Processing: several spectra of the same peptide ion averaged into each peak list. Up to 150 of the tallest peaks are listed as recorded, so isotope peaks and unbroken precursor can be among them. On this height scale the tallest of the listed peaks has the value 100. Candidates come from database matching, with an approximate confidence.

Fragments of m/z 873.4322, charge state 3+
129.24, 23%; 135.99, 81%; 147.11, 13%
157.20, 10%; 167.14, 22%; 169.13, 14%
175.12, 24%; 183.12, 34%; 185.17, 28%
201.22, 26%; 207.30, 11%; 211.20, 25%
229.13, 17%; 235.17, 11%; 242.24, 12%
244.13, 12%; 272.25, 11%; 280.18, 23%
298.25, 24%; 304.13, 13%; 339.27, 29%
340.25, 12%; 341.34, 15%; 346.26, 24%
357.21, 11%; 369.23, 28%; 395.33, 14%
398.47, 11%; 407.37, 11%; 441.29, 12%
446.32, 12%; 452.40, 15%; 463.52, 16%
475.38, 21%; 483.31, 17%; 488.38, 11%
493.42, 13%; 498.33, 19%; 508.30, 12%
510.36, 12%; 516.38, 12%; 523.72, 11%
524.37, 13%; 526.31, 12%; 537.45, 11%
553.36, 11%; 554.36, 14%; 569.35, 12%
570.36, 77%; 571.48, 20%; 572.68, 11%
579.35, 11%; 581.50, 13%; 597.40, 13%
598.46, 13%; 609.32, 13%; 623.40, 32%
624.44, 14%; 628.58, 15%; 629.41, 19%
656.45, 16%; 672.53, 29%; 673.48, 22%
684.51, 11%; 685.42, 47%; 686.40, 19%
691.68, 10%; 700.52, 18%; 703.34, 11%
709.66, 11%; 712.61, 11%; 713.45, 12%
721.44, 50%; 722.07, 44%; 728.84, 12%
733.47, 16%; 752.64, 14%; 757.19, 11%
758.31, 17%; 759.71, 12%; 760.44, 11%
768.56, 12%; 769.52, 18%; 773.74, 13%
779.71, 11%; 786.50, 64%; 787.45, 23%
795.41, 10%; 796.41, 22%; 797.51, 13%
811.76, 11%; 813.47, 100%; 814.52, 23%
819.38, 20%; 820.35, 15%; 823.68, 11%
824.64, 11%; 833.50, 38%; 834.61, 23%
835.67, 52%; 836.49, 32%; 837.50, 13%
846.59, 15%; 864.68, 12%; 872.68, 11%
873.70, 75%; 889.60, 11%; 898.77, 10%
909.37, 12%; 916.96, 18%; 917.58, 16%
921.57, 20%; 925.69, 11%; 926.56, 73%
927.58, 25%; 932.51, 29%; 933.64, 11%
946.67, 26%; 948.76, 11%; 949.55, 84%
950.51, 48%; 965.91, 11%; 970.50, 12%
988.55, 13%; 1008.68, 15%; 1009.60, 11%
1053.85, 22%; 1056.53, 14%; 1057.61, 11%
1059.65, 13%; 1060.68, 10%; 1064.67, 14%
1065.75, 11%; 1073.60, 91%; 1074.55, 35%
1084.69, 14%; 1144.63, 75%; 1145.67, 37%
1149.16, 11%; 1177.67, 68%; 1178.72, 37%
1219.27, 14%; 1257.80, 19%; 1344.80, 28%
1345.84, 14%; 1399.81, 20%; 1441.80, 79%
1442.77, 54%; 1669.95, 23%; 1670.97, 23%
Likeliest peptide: IPLQGNYYPMPSLAFLQDSHGNR
Confidence in the match: 99%
Modified residues: none; Chemical formula: C118H176N32O34S; Calculated mass: 2617.2747 Da; Matched intensity: 52%; Residues whose order the peaks leave open: I1-P2, L3-Q4, G5-N6, P9-M10, G21-N22
Marked peaks:
175.12	y1
346.26	y3
483.31	y4
570.36	y5
685.42	y6
813.47	y7
926.56	y8
1073.60	y9
1144.63	y10
1257.80	y11
1344.80	y12
1441.80	y13
721.44	y13++
1669.95	y15
835.67	y15++
916.96	y16++
211.20	b2
452.40	b4
623.40	b6
786.50	b7
949.55	b8
1177.67	b10
773.74	b14++
157.20	y1-H2O
272.25	y2-NH3
553.36	y5-NH3
795.41	y7-H2O
796.41	y7-NH3
1056.53	y9-NH3
932.51	b8-NH3
183.12	a2
921.57	a8
135.99	imm. Y
571.48	y5 isotope
624.44	b6 isotope
686.40	y6 isotope
787.45	b7 isotope
797.51	y7-NH3 isotope
814.52	y7 isotope
927.58	y8 isotope
933.64	b8-NH3 isotope
950.51	b8 isotope
1057.61	y9-NH3 isotope
1074.55	y9 isotope
1145.67	y10 isotope
1178.72	b10 isotope
1345.84	y12 isotope
1442.77	y13 isotope
1670.97	y15 isotope

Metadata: Taxonomy: Zea mays. Spectra were acquired by HCD fragmentation. Fragment masses are of low resolution, good to about 0.5 m/z.